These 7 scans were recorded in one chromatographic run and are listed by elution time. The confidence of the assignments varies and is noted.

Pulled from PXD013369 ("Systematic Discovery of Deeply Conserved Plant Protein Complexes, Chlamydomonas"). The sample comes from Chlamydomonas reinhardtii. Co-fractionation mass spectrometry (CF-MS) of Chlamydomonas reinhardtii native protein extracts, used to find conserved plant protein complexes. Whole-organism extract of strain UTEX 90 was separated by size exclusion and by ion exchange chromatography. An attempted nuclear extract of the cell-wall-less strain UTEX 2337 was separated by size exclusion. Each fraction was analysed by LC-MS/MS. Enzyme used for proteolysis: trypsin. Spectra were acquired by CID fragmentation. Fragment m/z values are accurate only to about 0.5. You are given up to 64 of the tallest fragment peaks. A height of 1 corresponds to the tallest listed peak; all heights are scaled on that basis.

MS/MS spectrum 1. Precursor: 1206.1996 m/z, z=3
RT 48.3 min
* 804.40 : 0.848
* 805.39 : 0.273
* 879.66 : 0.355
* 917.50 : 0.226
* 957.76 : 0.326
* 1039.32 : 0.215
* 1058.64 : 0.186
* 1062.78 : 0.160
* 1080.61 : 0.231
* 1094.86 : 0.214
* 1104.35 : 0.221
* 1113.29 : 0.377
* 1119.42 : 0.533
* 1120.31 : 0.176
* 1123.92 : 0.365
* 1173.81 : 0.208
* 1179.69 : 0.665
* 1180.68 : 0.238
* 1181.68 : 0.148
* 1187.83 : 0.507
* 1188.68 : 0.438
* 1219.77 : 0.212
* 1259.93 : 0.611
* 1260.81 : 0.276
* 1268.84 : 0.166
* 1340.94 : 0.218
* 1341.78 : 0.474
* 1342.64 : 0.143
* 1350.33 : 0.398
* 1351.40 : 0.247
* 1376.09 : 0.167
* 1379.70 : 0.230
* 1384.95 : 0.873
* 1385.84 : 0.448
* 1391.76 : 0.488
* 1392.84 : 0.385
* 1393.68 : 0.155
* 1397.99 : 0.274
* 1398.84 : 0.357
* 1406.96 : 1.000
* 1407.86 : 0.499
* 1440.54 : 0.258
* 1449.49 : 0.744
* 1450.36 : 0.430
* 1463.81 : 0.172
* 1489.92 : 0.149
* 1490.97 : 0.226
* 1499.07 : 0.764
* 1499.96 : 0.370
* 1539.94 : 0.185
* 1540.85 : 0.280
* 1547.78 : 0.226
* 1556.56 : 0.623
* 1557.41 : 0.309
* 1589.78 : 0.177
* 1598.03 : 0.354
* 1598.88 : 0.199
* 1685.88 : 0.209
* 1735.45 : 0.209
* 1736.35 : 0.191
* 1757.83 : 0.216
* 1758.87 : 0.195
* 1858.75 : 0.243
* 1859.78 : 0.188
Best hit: C(cam)SSGLDVESYSGHC(cam)YRPPATPDVYLPAVDC(cam)DK as its M+1 isotope
How sure: 99%
Not ruled out: none close
Bond coverage: 21 of 31; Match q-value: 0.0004; Protein: COP-II coat subunit (CHLRE_01g035850v5, A0A2K3E722); Species: Chlamydomonas reinhardtii
Marked peaks: 1406.96 [b25++], 1384.95 [y24++], 804.40 [y7+], 1499.07 [y26++], 1449.49 [y25++], 1179.69 [y10+], 1556.56 [y27++], 1259.93 [y22++], 1119.42 [y19++], 1187.83 [y20++], 1391.76 [y12+], 1350.33 [b24++], 1392.84 [y12+ 13C], 1113.29 [b20++], 1123.92 [y30+++], 879.66 [y16++], 1598.03 [b29++], 957.76 [y17++], 805.39 [y7+ 13C], 1858.75 [b16+], 1180.68 [y10+ 13C], 1080.61 [y9+], 1379.70 [b13+], 917.50 [y8+], 1490.97 [b27++], 1757.83 [y16+], 1039.32 [y18++], 1094.86 [y29+++], 1735.45 [b31++], 1758.87 [y16+ 13C], 1859.78 [b16+ 13C], 1268.84 [b23++], 1062.78 [b19++], 1489.92 [y26-H2O++]

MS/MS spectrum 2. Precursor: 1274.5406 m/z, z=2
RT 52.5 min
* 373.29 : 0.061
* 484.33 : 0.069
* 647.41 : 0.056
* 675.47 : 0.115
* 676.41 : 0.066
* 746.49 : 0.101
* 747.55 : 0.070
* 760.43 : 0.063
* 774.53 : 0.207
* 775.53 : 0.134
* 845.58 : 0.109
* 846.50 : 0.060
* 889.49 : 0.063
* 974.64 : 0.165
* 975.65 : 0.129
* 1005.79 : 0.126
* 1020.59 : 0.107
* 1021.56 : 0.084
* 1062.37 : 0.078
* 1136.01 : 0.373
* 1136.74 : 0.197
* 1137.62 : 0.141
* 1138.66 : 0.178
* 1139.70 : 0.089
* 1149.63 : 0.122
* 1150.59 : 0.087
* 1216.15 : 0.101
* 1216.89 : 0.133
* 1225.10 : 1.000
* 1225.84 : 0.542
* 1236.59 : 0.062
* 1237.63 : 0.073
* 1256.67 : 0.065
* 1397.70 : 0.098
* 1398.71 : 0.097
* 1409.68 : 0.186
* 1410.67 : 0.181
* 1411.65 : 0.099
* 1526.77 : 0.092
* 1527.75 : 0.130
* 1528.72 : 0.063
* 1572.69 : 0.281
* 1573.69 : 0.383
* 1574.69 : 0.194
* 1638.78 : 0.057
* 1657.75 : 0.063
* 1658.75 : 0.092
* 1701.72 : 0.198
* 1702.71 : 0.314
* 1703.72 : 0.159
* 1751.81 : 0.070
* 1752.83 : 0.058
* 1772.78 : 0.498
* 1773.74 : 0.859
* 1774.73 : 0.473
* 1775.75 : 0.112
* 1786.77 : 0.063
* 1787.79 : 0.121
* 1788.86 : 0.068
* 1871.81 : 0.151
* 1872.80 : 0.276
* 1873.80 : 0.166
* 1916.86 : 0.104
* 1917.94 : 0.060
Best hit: YIFGGHVAEYMEEMEEEEPEK as its M+2 isotope
How sure: 99%
Not ruled out: none close
Bond coverage: 10 of 20; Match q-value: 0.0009; Protein: Large ribosomal subunit protein uL18 C-terminal eukaryotes domain-containing protein (CHLRE_14g621450v5, A8HP55); Species: Chlamydomonas reinhardtii
Marked peaks: 1772.78 [y14+], 1572.69 [y12+], 774.53 [b7+], 1701.72 [y13+], 1409.68 [y11+], 1410.67 [y11+ 13C], 974.64 [b9+], 1871.81 [y15+], 1137.62 [b10+], 775.53 [b7+ 13C], 975.65 [b9+ 13C], 1149.63 [y9+], 675.47 [b6+], 845.58 [b8+], 1020.59 [y8+], 746.49 [a7+], 1397.70 [b12+], 1398.71 [b12+ 13C], 1526.77 [b13+], 1150.59 [y9+ 13C], 1021.56 [y8+ 13C], 484.33 [y4-H2O+], 676.41 [b6+ 13C], 1657.75 [b14+], 760.43 [y6+], 889.49 [y7+], 1786.77 [b15+], 373.29 [y3+], 846.50 [b8+ 13C], 647.41 [a6+]

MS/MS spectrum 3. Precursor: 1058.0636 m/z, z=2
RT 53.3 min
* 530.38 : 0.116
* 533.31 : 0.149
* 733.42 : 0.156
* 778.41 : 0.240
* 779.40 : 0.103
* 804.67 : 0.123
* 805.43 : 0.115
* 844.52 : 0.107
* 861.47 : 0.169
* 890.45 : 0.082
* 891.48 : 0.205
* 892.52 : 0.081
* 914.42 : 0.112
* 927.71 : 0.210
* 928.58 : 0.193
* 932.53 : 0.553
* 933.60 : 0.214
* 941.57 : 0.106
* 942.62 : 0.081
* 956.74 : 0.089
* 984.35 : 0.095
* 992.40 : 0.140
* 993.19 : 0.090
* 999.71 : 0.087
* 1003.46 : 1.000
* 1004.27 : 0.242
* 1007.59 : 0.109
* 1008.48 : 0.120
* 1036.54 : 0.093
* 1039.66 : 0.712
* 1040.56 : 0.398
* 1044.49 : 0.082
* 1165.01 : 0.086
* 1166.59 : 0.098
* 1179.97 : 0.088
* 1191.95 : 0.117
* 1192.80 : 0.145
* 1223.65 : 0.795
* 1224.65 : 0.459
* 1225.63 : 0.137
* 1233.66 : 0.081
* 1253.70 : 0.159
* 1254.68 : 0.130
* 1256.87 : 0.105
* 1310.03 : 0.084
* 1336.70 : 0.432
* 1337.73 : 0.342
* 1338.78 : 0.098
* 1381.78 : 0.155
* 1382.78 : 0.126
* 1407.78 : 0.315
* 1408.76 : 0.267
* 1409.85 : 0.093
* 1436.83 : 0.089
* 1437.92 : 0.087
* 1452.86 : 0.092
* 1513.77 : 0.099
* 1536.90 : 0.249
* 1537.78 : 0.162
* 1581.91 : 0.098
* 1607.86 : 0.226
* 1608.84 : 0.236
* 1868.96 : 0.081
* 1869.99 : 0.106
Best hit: FLFVAEAIYKAQAETGEVK as its M+1 isotope
How sure: 99%
Not ruled out: none close
Bond coverage: 12 of 18; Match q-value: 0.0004; Protein: Ribulose bisphosphate carboxylase large chain (rbcL, P00877); Species: Chlamydomonas reinhardtii
Marked peaks: 1223.65 [y11+], 932.53 [y9+], 1224.65 [y11+ 13C], 1336.70 [y12+], 1337.73 [y12+ 13C], 1407.78 [y13+], 1408.76 [y13+ 13C], 1536.90 [y14+], 778.41 [b7+], 1608.84 [y15+ 13C], 1607.86 [y15+], 933.60 [y9+ 13C], 927.71 [y17++], 891.48 [b8+], 861.47 [y8+], 1537.78 [y14+ 13C], 1253.70 [b11+], 733.42 [y7+], 1381.78 [b12+], 533.31 [y5+], 1254.68 [b11+ 13C], 1382.78 [b12+ 13C], 804.67 [y15++], 1869.99 [b17+ 13C], 779.40 [b7+ 13C], 1581.91 [b14+], 1036.54 [b9-H2O+], 1452.86 [b13+], 1868.96 [b17+], 892.52 [b8+ 13C]

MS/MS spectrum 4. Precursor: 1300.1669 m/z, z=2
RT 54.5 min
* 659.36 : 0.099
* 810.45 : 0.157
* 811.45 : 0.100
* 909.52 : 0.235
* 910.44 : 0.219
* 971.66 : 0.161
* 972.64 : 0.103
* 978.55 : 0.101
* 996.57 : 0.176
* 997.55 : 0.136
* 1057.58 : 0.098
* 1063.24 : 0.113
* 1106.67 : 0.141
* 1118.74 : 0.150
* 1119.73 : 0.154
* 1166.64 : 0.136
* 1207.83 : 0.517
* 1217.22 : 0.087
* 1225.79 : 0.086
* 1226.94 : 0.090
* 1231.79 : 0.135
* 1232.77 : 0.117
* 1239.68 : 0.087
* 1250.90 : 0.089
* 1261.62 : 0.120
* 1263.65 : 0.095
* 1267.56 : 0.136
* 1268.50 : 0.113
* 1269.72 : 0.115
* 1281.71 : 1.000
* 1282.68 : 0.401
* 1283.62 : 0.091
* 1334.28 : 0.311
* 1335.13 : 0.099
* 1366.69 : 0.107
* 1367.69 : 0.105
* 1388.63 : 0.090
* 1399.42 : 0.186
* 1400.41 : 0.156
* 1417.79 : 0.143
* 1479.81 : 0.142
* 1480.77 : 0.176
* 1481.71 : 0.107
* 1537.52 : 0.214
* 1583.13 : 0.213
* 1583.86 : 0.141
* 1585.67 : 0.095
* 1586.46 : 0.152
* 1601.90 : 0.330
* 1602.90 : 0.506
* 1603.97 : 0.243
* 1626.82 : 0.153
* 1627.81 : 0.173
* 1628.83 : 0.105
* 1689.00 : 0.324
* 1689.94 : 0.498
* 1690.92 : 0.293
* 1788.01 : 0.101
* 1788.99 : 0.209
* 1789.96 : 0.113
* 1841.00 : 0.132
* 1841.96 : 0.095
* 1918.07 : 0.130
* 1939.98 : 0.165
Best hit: LAHC(cam)AGAEVSPMAALFGGVVGQEVVK as its M+2 isotope
How sure: 90%
Not ruled out: none close
Bond coverage: 7 of 25; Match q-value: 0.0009; Protein: E1 ubiquitin-activating enzyme (CHLRE_09g386400v5, A8J1C1); Species: Chlamydomonas reinhardtii
Marked peaks: 1601.90 [y16+], 1689.00 [y17+], 909.52 [b9+], 996.57 [b10+], 1627.81 [b16+ 13C], 971.66 [y10+], 810.45 [b8+], 1626.82 [b16+], 1118.74 [y11+], 1479.81 [b15+], 997.55 [b10+ 13C], 1231.79 [y12+], 1232.77 [y12+ 13C], 1366.69 [b14+], 1367.69 [b14+ 13C], 972.64 [y10+ 13C], 978.55 [b10-H2O+], 1788.01 [y18+], 811.45 [b8+ 13C], 659.36 [y6+]

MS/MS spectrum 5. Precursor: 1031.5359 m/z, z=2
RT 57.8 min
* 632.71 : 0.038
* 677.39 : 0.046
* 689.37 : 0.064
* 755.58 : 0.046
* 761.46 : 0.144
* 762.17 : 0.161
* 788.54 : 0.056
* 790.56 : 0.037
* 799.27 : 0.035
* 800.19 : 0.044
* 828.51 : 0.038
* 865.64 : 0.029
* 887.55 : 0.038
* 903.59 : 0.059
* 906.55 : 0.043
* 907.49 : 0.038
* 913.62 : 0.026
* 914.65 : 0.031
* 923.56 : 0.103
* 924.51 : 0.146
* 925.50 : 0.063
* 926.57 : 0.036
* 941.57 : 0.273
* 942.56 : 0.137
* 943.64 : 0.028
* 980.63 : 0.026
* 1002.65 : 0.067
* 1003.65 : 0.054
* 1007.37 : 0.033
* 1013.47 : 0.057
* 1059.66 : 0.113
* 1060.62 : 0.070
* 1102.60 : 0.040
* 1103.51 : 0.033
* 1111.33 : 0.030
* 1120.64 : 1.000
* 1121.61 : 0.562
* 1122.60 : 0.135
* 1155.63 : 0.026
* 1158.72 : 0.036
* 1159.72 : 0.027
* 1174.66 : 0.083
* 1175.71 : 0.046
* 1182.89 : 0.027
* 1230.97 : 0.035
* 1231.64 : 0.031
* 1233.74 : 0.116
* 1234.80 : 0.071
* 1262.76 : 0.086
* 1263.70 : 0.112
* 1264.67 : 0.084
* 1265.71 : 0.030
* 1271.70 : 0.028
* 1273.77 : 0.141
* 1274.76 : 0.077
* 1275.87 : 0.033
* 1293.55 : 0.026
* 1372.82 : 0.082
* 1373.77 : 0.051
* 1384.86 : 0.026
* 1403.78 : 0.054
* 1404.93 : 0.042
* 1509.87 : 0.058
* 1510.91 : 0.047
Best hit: WQQSQGLLPPGTAFDLFR as its M+1 isotope
How sure: 75%
Not ruled out: none close
Marked peaks: 1120.64 [y10+], 1121.61 [y10+ 13C], 941.57 [b8+], 924.51 [b8-NH3+], 942.56 [b8+ 13C], 1233.74 [y11+], 923.56 [b8-H2O+], 1174.66 [b11-H2O+], 1234.80 [y11+ 13C], 925.50 [b8-NH3+ 13C], 1403.78 [y13+], 1404.93 [y13+ 13C], 1102.60 [y10-H2O+], 828.51 [b7+], 1103.51 [y10-H2O+ 13C], 913.62 [a8+]

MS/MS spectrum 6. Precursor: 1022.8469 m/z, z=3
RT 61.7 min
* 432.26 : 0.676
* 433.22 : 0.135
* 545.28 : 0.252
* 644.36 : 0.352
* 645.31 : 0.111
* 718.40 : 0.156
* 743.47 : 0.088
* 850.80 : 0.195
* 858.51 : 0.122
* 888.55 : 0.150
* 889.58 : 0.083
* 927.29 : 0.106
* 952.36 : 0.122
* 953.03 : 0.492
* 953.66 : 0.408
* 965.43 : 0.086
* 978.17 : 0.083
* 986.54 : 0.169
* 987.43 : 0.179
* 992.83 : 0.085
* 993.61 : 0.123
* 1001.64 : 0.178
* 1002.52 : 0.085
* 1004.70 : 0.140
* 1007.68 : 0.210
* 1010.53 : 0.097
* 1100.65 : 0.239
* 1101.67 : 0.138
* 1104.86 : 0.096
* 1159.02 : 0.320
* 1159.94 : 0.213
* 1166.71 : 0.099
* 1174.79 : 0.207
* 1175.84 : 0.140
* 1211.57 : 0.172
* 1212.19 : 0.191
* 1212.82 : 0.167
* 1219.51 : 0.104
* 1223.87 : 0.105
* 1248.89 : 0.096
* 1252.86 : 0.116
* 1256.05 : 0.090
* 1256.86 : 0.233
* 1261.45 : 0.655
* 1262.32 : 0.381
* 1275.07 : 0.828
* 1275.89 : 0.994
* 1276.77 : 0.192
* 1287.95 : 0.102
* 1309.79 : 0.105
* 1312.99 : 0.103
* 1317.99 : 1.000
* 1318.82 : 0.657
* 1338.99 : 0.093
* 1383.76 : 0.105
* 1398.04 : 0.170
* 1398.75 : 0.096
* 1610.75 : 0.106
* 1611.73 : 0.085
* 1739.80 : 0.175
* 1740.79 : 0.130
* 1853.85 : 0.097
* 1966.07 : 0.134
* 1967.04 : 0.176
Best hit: DVVQLYGLDSEYDLELLNQDVVIC(cam)PR as its M+1 isotope
How sure: 90%
Not ruled out: none close
Bond coverage: 16 of 25; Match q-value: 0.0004; Protein: LysM domain-containing protein (CHLRE_03g175351v5, A0A2K3DXD5); Species: Chlamydomonas reinhardtii
Marked peaks: 1317.99 [b23++], 432.26 [y3+], 1261.45 [b22++], 644.36 [y5+], 545.28 [y4+], 1100.65 [y9+], 1174.79 [y20++], 1967.04 [b17+ 13C], 1739.80 [b15+], 1211.57 [b21++], 1398.04 [b24++], 986.54 [y8+], 718.40 [b6+], 888.55 [b8+], 1101.67 [y9+ 13C], 433.22 [y3+ 13C], 1966.07 [b17+], 1740.79 [b15+ 13C], 858.51 [y7+], 645.31 [y5+ 13C], 927.29 [b16++], 1610.75 [b14+], 1219.51 [b11+], 1312.99 [y22++], 1104.86 [b19++], 1256.05 [y21++], 743.47 [y6+], 1611.73 [b14+ 13C], 889.58 [b8+ 13C]

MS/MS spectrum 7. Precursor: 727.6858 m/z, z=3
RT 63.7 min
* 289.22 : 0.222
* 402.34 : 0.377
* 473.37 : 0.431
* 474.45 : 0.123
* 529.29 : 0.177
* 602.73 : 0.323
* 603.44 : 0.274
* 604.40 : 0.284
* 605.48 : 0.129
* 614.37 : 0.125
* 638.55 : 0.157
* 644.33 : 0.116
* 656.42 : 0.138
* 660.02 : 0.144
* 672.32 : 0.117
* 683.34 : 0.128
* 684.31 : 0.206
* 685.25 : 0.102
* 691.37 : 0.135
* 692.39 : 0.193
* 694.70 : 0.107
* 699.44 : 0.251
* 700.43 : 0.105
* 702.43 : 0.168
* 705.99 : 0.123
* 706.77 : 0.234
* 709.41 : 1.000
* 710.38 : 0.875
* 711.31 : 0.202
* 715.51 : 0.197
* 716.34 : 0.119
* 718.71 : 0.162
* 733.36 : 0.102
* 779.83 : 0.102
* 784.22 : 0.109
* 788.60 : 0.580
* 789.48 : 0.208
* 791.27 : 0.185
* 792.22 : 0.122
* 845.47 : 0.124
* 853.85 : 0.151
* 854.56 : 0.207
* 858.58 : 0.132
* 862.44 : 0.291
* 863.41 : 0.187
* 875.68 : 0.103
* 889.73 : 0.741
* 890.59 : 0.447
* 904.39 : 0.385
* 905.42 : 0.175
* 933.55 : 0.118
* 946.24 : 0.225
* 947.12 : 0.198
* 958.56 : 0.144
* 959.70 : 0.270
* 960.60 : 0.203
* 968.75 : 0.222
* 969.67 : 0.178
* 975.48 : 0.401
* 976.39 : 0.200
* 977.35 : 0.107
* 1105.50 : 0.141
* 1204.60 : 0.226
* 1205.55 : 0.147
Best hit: DQADVDFISNVLEEMALNR as its M+2 isotope
How sure: 99%
Not ruled out: none close
Bond coverage: 13 of 18; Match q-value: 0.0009; Protein: Meiosis-specific nuclear structural protein 1 (CHLRE_17g737100v5, A0A2K3CRG7); Species: Chlamydomonas reinhardtii
Marked peaks: 889.73 [b16++], 788.60 [b14++], 473.37 [y4+], 975.48 [y8+], 904.39 [b8+], 402.34 [y3+], 602.73 [b11++], 862.44 [y7+], 604.40 [y5+], 1204.60 [b11+], 946.24 [b17++], 968.75 [y17++], 289.22 [y2+], 976.39 [y8+ 13C], 863.41 [y7+ 13C], 529.29 [b5+], 905.42 [b8+ 13C], 638.55 [y11++], 853.85 [b15++], 1205.55 [b11+ 13C], 958.56 [y8-NH3+], 1105.50 [b10+], 605.48 [y5+ 13C], 474.45 [y4+ 13C], 644.33 [b6+], 875.68 [y15++], 733.36 [y6+]